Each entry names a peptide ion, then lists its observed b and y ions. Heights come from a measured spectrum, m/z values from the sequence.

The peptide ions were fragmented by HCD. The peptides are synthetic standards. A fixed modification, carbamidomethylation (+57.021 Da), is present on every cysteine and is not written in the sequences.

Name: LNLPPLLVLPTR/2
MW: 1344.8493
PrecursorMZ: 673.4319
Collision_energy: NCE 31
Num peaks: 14
175.119 33 y1
228.134 317 b2
341.218 49 b3
373.219 44 y3
454.800 63 y8^2+
486.303 39 y4
503.326 999 y9^2+
559.868 27 y10^2+
585.372 56 y5
698.456 42 y6
811.540 17 y7
908.593 199 y8
1005.646 323 y9
1118.730 33 y10

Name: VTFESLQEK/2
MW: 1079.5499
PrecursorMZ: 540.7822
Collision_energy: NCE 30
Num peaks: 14
147.113 156 y1
201.123 480 b2
276.155 83 y2
404.214 100 y3
440.724 122 y7^2+
477.234 33 b4
491.248 123 y8^2+
517.298 81 y4
564.266 31 b5
604.330 435 y5
677.350 38 b6
733.373 471 y6
880.441 999 y7
981.489 339 y8

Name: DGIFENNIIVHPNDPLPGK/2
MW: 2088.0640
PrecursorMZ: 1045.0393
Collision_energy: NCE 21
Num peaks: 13
301.187 675 y3
511.324 999 y5
837.446 452 y8
902.473 148 y16^2+
903.421 146 b8
974.505 360 y9
987.526 320 y18^2+
1073.574 120 y10
1115.573 142 b10
1186.658 188 y11
1252.632 337 b11
1578.755 841 b14
1788.891 203 b16

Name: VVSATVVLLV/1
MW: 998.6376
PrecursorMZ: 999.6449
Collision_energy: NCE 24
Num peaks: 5
458.261 227 b5
557.329 579 b6
656.398 754 b7
769.482 999 b8
882.566 814 b9

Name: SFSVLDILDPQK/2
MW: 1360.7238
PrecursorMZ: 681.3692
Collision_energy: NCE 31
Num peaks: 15
147.113 218 y1
235.108 559 b2
275.171 65 y2
322.140 305 b3
372.224 999 y3
421.208 109 b4
471.269 65 y8^2+
487.251 430 y4
600.335 364 y5
649.319 96 b6
713.419 286 y6
828.446 745 y7
941.530 855 y8
1040.599 230 y9
1127.631 544 y10

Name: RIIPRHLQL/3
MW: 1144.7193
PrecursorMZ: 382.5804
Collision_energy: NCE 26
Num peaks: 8
132.102 133 y1
270.192 674 b2
318.719 59 b5^2+
382.232 148 y6^2+
383.277 999 b3
387.248 268 b6^2+
443.790 220 b7^2+
507.820 222 b8^2+

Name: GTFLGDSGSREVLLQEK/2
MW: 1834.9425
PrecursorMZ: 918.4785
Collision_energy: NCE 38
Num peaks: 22
147.113 900 y1
159.076 273 b2
276.155 716 y2
306.145 353 b3
404.214 277 y3
419.229 91 b4
517.298 371 y4
591.277 75 b6
623.344 80 y11^2+
630.382 203 y5
978.464 177 b10
1101.626 67 y9
1107.506 407 b11
1158.648 130 y10
1206.575 433 b12
1245.680 655 y11
1319.659 528 b13
1360.707 208 y12
1417.728 999 y13
1432.743 270 b14
1530.812 278 y14
1560.802 81 b15

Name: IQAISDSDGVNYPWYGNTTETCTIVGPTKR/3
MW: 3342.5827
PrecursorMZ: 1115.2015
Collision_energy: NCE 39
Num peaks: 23
175.119 211 y1
242.150 999 b2
303.214 42 y2
313.187 787 b3
426.271 26 b4
501.314 109 y4
558.336 489 y5
657.404 269 y6
770.488 111 y7
871.536 124 y8
887.411 19 b9
899.444 25 y16^2+
1031.567 122 y9
1041.010 40 y18^2+
1122.541 24 y19^2+
1132.614 183 y10
1261.657 107 y11
1362.705 114 y12
1463.752 68 y13
1577.795 34 y14
1634.817 166 y15
1797.880 62 y16
1983.959 19 y17

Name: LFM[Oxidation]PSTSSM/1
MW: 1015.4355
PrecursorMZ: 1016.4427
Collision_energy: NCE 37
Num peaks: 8
150.058 167 y1
237.090 426 y2
261.160 999 b2
324.122 152 y3
408.195 257 b3
425.170 92 y4
512.202 40 y5
609.255 370 y6